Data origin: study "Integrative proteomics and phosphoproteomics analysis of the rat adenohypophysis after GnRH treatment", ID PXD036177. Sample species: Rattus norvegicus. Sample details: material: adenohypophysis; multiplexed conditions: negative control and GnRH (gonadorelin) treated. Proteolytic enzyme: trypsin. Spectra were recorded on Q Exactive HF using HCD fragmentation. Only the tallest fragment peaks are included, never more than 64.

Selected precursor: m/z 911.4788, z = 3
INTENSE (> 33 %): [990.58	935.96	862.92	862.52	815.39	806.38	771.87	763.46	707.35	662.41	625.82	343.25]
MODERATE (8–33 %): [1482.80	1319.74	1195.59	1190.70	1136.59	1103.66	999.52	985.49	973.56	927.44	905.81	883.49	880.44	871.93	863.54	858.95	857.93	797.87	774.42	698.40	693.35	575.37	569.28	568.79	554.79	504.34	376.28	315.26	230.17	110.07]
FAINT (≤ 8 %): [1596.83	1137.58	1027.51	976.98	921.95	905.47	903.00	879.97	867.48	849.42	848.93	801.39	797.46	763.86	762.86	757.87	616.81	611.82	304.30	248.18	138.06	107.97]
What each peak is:
763.46: y5
625.82: b9++
990.58: y7
771.87: b11++
862.52: y6
343.25: b1
806.38: b12-H2O++
662.41: y4
935.96: b14++
815.39: b12++
707.35: b10++
862.92: b13-H2O++
376.28: y1
575.37: y3
999.52: b7
230.17: whole tag
504.34: y2
568.79: b8++
1190.70: y9
110.07: H immonium
315.26: a1
905.81: parent-NH3+++
985.49: b15++
1319.74: y10
871.93: b13++
973.56: y7-NH3
1103.66: y8
1195.59: y19++
858.95: y13-NH3++
927.44: b14-NH3++
698.40: b4
1482.80: y11
797.46: b5
1027.51: b16-NH3++
976.98: b15-NH3++
905.47: parent-H2O+++
762.86: b11-H2O++
616.81: b9-H2O++
1596.83: y12
Putative peptide: [+229.1629]-IPEEVSDHNYESIQVTSAQK[+229.1629] (prob. 0.99)
Modifications: a TMT 6/10/11-plex tag on the N-terminus and a TMT 6/10/11-plex tag on K20
Calculated mass: 2731.4070 Da
Error: +2.8 ppm
Matched intensity: 85%
Bonds covered: 16 of 19
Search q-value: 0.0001
Organism: Rattus norvegicus
Precursor neutral mass: 2731.415 Da